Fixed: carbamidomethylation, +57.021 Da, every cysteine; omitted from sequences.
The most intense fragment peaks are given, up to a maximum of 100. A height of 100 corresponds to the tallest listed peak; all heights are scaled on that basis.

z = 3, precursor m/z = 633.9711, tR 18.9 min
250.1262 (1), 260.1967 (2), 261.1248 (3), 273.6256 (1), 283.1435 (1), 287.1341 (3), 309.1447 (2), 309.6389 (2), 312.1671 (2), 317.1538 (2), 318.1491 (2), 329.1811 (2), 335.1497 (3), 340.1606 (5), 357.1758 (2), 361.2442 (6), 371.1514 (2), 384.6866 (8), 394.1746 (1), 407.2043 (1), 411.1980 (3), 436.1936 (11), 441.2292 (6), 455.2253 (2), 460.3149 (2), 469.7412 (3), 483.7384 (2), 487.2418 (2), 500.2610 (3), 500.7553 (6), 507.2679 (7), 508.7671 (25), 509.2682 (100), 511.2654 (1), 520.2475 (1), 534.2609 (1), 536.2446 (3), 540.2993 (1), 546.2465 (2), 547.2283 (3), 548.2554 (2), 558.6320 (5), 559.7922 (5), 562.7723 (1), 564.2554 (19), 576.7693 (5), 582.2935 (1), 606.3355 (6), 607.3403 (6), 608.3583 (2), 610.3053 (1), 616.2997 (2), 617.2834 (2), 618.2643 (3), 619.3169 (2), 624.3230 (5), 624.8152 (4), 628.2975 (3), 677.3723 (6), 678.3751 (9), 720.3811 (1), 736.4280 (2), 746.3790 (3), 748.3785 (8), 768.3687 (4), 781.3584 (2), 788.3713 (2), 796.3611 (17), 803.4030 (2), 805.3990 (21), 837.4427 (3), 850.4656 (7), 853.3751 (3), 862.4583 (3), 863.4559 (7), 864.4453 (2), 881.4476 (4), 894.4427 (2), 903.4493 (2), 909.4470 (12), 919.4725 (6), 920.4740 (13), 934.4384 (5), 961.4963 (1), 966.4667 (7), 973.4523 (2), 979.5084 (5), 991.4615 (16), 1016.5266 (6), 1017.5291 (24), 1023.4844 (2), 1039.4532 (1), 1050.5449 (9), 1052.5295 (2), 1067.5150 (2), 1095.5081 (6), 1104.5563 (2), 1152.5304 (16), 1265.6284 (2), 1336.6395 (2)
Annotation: y7 at 805.3990, y4 at 564.2554, b6 at 796.3611, y9 at 991.4615, b10 at 1152.5304, b7 at 909.4470, y3 at 436.1936, y6 at 748.3785, b8 at 966.4667, b9 at 1095.5081, y8 at 934.4384, b10^2 at 576.7693, a7 at 881.4476, a6 at 768.3687, y2 at 335.1497, parent-NH3^3 at 628.2975, b4 at 536.2446, y4-NH3 at 547.2283, y5-NH3 at 618.2643, b11 at 1265.6284, b5^2 at 317.1538, b8^2 at 483.7384, y10 at 1104.5563, y4-H2O at 546.2465, internal-LGEG at 357.1758, a9 at 1067.5150, y5-NH3^2 at 309.6389, y5-H2O^2 at 309.1447, y5^2 at 318.1491, y9-H2O at 973.4523, b7^2 at 455.2253, b9^2 at 548.2554, y7-NH3 at 788.3713, b12 at 1336.6395, y5-H2O at 617.2834, b3 at 407.2043, y4-H2O^2 at 273.6256
Proposed sequence: YSREPYLGEGLAQTCR - very high
Theoretical neutral mass: 1898.8945 Da; Precursor mass error: -1.6 ppm; Explained intensity: 35%; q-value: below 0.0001; Measured neutral mass: 1898.891 Da
Looks chimeric with: TNAENEFVTIK (2+, m/z 633.32): y2 at 260.1967, b3 at 287.1341, y3 at 361.2442, y4 at 460.3149, y6 at 736.4280, y7 at 850.4656, y8 at 979.5084, y9 at 1050.5449

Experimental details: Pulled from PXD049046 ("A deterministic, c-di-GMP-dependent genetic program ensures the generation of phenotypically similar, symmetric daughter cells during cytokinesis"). The sample material stems from Myxococcus xanthus. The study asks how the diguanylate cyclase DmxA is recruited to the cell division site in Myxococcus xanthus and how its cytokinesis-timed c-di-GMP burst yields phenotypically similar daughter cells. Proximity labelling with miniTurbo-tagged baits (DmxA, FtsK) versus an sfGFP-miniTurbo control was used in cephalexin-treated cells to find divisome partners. Recorded for this sample: material: cells; treatment: biotin 100 µM and cephalexin 35 µg/ml; time: 4 h; medium: 1% CTT liquid medium; extract: streptavidin enrichment of biotinylated proteins, on-bead tryptic digest. The digesting enzyme was trypsin. The measurements used Orbitrap Exploris 480 as the mass spectrometer and HCD for fragmentation.